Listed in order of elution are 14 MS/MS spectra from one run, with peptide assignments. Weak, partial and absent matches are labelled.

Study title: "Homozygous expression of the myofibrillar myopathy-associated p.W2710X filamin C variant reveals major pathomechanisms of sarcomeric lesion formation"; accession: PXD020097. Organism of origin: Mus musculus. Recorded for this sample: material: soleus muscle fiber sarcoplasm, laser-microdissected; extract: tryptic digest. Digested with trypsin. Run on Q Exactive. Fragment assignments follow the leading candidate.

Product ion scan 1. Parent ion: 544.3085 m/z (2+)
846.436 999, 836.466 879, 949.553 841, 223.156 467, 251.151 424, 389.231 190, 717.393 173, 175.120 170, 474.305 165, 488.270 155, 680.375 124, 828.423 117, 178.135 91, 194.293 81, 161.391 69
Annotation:
y1: 175.120
y4: 474.305
y6: 717.393
y7: 846.436
y7-H2O: 828.423
Assignment: IKEQDLVSR
Conf.: probable, 90%
Lower-ranked matches: none
Formula: C46H82N14O16

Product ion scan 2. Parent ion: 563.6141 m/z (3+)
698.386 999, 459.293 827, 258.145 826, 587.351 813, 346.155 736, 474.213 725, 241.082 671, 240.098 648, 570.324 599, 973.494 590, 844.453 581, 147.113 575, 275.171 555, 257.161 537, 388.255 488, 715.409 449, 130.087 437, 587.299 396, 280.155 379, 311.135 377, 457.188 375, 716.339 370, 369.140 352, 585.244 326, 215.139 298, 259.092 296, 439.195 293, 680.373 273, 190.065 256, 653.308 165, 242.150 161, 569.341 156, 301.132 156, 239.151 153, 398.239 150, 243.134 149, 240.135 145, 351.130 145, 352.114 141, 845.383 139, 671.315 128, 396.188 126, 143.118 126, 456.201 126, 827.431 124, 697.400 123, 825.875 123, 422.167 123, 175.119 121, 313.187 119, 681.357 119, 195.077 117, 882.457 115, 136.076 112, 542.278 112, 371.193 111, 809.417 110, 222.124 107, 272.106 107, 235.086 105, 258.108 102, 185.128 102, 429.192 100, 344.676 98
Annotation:
y1: 147.113
y2: 275.171
y3: 388.255
y4: 459.293
y5: 587.351
y6: 715.409
y7: 844.453
y8: 973.494
b2: 346.155
b3: 474.213
b4: 587.299
b5: 716.339
b6: 845.383
y1-NH3: 130.087
y2-H2O: 257.161
y2-NH3: 258.145
y5-NH3: 570.324
y6-NH3: 698.386
y7-NH3: 827.431
b3-H2O: 456.201
b3-NH3: 457.188
a1: 190.065
internal AL: 185.128
internal LE-CO: 215.139
internal EQ-H2O: 240.098
internal EE-H2O: 241.082
internal QL: 242.150
internal LE: 243.134
internal EQ: 258.108
internal EE: 259.092
internal QAL: 313.187
internal QLE: 371.193
Assignment: (+57.02)-C(+57.02)KQLEEEQQALQK
Conf.: favoured, 70%
Lower-ranked matches: C(+57.02)K(+57.02)QLEEEQQALQK (outside chance, 5%)
The fragments leave the site open.

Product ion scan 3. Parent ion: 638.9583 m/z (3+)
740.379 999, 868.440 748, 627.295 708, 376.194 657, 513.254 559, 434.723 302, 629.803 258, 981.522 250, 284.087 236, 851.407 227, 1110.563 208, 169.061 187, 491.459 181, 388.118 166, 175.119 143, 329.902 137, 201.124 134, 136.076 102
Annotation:
y1: 175.119
y3: 376.194
y4: 513.254
y5: 627.295
y6: 740.379
y7: 868.440
y7++: 434.723
y8: 981.522
y9: 1110.563
y7-NH3: 851.407
b2-H2O: 169.061
b3-H2O: 284.087
Assignment: EGDLNEM(+15.99)EIQLNHSNR
Conf.: secure, 99%
Lower-ranked matches: none
Formula: C76H123N25O31S

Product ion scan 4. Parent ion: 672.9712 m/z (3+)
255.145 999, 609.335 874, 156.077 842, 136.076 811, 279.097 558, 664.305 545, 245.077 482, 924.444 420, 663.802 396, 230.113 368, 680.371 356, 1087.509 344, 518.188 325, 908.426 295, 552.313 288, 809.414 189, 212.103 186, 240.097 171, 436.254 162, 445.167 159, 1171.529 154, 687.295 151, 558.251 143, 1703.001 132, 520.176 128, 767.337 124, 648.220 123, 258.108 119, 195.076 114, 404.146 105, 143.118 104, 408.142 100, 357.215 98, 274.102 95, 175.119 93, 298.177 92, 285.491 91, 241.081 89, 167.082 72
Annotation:
y9: 908.426
b2: 274.102
b4: 445.167
b5: 558.251
b6: 687.295
Assignment: (+57.02)-SENGLEFTSSGSANTETTK
Conf.: outside chance, 35%
Lower-ranked matches: none

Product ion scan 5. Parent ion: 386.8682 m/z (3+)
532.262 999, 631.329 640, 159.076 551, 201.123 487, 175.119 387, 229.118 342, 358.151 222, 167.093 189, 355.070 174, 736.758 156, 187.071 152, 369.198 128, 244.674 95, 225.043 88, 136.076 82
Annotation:
y1: 175.119
y2: 369.198
y3: 532.262
y4: 631.329
b2: 187.071
a2: 159.076
internal LD-CO: 201.123
internal LD: 229.118
internal YH(+57.02): 358.151
imm Y: 136.076
Assignment: DALDIVYH(+57.02)R
Conf.: probable, 90%
Lower-ranked matches: none
Formula: C51H79N15O16

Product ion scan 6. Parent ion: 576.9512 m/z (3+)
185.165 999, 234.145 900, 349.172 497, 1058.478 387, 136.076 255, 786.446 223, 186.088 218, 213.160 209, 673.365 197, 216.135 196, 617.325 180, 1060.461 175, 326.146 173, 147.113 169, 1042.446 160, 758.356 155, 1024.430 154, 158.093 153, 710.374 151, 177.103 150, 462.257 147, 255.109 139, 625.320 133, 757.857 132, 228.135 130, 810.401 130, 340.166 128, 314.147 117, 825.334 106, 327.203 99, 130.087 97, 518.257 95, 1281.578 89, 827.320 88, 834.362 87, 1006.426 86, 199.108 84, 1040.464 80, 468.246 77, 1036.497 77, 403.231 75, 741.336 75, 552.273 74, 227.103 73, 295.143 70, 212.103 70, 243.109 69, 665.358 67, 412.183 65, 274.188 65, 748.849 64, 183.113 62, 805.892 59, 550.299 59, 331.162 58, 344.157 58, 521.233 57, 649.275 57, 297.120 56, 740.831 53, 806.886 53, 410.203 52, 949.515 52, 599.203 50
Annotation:
y1: 147.113
y2: 234.145
y3: 349.172
y4: 462.257
y5: 625.320
y7: 810.401
y9: 1060.461
b2: 213.160
b3: 327.203
y1-NH3: 130.087
y2-H2O: 216.135
y3-H2O: 331.162
y9-H2O: 1042.446
b5-NH3: 468.246
a2: 185.165
internal NA-CO: 158.093
internal NA: 186.088
internal LN: 228.135
internal NASA: 344.157
internal PE(+23.96)GQY: 599.203
imm Y: 136.076
Assignment: VLNASAIPEGQYIDSK plus an aluminium ion in place of three protons (+23.958 Da), site not determined
Conf.: probable, 90%
Lower-ranked matches: none

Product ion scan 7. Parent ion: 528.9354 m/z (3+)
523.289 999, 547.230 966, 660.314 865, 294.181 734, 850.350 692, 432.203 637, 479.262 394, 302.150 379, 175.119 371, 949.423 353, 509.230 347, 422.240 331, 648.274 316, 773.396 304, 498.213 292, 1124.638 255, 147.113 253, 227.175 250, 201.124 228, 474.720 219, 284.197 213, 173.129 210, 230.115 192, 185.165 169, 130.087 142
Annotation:
y1: 147.113
y2: 294.181
y4: 422.240
y5: 523.289
b5: 509.230
b8: 850.350
b9: 949.423
y1-NH3: 130.087
internal TGA: 230.115
Assignment: LKGADPEDVITGAFK, carrying an aluminium ion in place of three protons (+23.958 Da) at an undetermined site
Conf.: probable, 90%
Lower-ranked matches: none

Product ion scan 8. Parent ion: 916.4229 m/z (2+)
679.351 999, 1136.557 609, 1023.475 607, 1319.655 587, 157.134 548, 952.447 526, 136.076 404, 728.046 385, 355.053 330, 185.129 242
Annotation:
b2: 185.129
b8: 952.447
b9: 1023.475
b10: 1136.557
a2: 157.134
Assignment: AISEELDH(+57.02)ALNDM(+15.99)TSI
Conf.: outside chance, 25%
Lower-ranked matches: AISE(+57.02)ELDHALNDM(+15.99)TSI (outside chance, 5%); AISEE(+57.02)LDHALNDM(+15.99)TSI (outside chance, 5%)
The fragments leave the site open.

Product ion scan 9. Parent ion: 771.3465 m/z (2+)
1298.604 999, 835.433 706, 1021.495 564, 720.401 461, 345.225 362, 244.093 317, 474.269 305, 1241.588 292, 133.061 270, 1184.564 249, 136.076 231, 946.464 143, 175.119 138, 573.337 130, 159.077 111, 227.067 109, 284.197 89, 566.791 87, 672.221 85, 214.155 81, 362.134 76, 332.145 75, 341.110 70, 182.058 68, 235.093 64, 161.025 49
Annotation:
y1: 175.119
y3: 345.225
y4: 474.269
y5: 573.337
y6: 720.401
y7: 835.433
y8: 1021.495
y9: 1184.564
y10: 1241.588
y11: 1298.604
b2: 244.093
b2-NH3: 227.067
b4-NH3: 341.110
imm Y: 136.076
Assignment: DQGGYE(+57.02)DFVEGLR
Conf.: favoured, 75%
Lower-ranked matches: none

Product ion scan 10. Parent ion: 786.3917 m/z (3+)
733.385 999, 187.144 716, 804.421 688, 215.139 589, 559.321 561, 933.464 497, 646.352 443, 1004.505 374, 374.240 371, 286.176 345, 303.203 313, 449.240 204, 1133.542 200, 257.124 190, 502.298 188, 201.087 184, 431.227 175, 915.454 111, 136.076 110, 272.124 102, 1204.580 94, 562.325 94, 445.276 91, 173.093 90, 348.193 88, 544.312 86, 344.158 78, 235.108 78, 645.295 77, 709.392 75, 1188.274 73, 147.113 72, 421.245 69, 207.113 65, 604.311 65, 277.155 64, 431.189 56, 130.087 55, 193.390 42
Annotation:
y1: 147.113
y2: 303.203
y3: 374.240
y4: 445.276
y5: 502.298
y6: 559.321
y7: 646.352
y8: 733.385
y9: 804.421
y10: 933.464
y11: 1004.505
y12: 1133.542
y13: 1204.580
b2: 215.139
b3: 286.176
b4: 449.240
b5: 562.325
b6: 709.392
y1-NH3: 130.087
y10-H2O: 915.454
b4-H2O: 431.227
b5-H2O: 544.312
a2: 187.144
a4: 421.245
internal TA: 173.093
internal AE: 201.087
internal AY-CO: 207.113
internal AY: 235.108
internal GAQ: 257.124
internal AEA: 272.124
internal YL: 277.155
internal SGAQ: 344.158
internal LAY: 348.193
imm Y: 136.076
Assignment: TLAYLFSGAQTAEAEASSGGAAK(+27.99)K
Conf.: probable, 90%
Lower-ranked matches: none
Formula: C102H161N27O37

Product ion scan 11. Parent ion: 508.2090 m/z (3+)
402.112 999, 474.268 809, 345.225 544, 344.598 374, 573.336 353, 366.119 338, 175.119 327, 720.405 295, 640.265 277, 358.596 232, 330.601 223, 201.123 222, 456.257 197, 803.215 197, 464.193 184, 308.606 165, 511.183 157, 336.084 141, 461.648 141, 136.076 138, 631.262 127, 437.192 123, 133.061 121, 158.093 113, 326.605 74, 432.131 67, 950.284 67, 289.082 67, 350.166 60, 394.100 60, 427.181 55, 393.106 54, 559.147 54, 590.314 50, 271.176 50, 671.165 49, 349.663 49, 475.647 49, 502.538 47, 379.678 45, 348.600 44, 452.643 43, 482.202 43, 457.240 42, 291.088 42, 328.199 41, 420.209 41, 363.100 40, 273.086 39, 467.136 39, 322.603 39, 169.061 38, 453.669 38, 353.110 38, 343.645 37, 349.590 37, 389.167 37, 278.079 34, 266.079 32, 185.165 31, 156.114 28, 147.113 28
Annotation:
y1: 175.119
y3: 345.225
y4: 474.268
y5: 573.336
y6: 720.405
y7++: 437.192
y11++: 640.265
y11+++: 427.181
b7: 803.215
b8: 950.284
y1-NH3: 158.093
y2-NH3: 271.176
y3-NH3: 328.199
y4-H2O: 456.257
y4-NH3: 457.240
y11-H2O++: 631.262
precursor-NH3+++: 502.538
imm Y: 136.076
Assignment: DQGGYEDFVEGLR and a calcium ion in place of two protons (+37.947 Da), position not fixed by the fragments
Conf.: probable, 90%
Lower-ranked matches: none

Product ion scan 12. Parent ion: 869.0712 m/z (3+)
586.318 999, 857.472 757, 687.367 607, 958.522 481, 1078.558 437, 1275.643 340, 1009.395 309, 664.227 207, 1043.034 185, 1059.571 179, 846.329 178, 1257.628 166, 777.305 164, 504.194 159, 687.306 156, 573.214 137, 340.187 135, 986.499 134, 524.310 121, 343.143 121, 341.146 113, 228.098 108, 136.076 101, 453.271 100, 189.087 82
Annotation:
y5: 586.318
y6: 687.367
y8: 857.472
y9: 958.522
y10: 1059.571
y12: 1275.643
b4: 504.194
b5: 664.227
b6: 777.305
y12-H2O: 1257.628
b2-H2O: 228.098
b7-H2O: 846.329
b8-H2O: 1009.395
internal PDQ: 341.146
imm Y: 136.076
Assignment: (+57.02)-STEEC(+57.02)LSYFGVSETTGLTPDQVK
Conf.: outside chance, 30%
Lower-ranked matches: STE(+57.02)EC(+57.02)LSYFGVSETTGLTPDQVK (outside chance, 5%); STEE(+57.02)C(+57.02)LSYFGVSETTGLTPDQVK (outside chance, 5%)
The fragments leave the site open.

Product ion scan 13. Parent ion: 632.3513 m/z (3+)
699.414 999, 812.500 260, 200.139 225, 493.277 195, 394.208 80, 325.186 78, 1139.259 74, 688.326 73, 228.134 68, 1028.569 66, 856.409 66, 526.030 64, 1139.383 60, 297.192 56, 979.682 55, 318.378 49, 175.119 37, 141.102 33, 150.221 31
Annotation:
y1: 175.119
y6: 699.414
y7: 812.500
y9: 1028.569
b2: 228.134
b3: 325.186
b5: 493.277
a2: 200.139
a3: 297.192
internal PAPAG: 394.208
Assignment: (+57.02)-VAPAPAGVFTDIPISNIR
Conf.: uncertain, 40%
Lower-ranked matches: none

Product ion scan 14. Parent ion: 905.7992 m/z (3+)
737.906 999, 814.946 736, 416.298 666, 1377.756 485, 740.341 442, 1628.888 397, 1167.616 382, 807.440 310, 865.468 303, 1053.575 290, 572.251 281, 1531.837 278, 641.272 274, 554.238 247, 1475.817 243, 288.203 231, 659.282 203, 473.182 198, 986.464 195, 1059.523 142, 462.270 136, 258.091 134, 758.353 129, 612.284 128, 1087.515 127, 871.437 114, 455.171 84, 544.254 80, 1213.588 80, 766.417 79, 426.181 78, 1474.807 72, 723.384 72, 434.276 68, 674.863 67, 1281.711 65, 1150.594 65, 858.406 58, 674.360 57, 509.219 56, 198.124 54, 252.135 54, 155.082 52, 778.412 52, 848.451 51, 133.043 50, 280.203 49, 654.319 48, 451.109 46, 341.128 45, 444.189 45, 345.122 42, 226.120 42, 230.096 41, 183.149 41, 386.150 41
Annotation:
y3: 416.298
y6: 807.440
y8: 1053.575
y9: 1167.616
y11: 1377.756
y12: 1474.807
y12++: 737.906
y13: 1531.837
y13++: 766.417
y14: 1628.888
y14++: 814.946
y15++: 865.468
b2: 226.120
b3: 386.150
b4: 473.182
b5: 572.251
b6: 659.282
b7: 758.353
b8: 871.437
b9: 986.464
b10: 1087.515
y9-NH3: 1150.594
b4-H2O: 455.171
b5-H2O: 554.238
b6-H2O: 641.272
b7-H2O: 740.341
a2: 198.124
a5: 544.254
internal PG: 155.082
internal PC(+57.02)-CO: 230.096
internal PGP: 252.135
internal PC(+57.02): 258.091
internal PC(+57.02)S: 345.122
internal PC(+57.02)SV: 444.189
internal PGPPI: 462.270
imm C(cam): 133.043
Assignment: (+57.02)-APC(+57.02)SVSVLDTPGPPINFVFEDIRK
Conf.: favoured, 75%
Lower-ranked matches: none